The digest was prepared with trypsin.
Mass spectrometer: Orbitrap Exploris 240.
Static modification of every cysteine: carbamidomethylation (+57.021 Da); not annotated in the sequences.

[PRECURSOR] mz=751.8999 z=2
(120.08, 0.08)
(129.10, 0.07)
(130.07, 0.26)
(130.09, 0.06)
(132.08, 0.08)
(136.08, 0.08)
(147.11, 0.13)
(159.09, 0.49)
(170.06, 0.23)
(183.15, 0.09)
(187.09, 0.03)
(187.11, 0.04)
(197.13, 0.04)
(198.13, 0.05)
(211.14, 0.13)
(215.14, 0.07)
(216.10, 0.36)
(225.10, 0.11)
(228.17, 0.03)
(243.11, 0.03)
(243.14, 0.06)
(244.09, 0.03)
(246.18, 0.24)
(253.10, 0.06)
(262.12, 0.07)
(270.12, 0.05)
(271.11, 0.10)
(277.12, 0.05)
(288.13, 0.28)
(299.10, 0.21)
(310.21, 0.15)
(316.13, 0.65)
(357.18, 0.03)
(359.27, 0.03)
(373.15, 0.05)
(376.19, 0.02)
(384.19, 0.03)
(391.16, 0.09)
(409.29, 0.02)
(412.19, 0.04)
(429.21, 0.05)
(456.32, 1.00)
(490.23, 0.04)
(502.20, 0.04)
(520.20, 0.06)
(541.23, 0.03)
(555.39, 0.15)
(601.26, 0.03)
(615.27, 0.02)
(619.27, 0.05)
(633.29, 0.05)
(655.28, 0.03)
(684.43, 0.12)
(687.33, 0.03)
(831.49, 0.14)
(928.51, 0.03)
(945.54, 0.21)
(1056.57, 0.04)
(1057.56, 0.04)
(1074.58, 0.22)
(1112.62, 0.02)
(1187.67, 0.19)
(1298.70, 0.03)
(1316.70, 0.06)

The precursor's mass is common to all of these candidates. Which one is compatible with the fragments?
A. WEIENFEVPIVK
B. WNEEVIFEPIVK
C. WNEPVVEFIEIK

Option A, WEIENFEVPIVK. b and y ions matched: 13 for A, 5 for B and 2 for C.

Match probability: 99%
Fragment ions:
immonium F: 120.08
y1-18: 129.10
y1-17: 130.09
y1: 147.11
immonium W: 159.09
int PI-28: 183.15
int VP: 197.13
int PI: 211.14
y2-18: 228.17
int EN: 244.09
y2: 246.18
int NF: 262.12
int FE: 277.12
a2: 288.13
int VPI: 310.21
b2: 316.13
int IEN: 357.18
y3: 359.27
int ENF-18: 373.15
int FEV: 376.19
int ENF: 391.16
b3: 429.21
y4: 456.32
int NFEV: 490.23
int ENFE: 520.20
y5: 555.39
b5-17: 655.28
y6: 684.43
y7: 831.49
y8-17: 928.51
y8: 945.54
y9-18: 1056.57
y9-17: 1057.56
y9: 1074.58
y10: 1187.67
y11-18: 1298.70
y11: 1316.70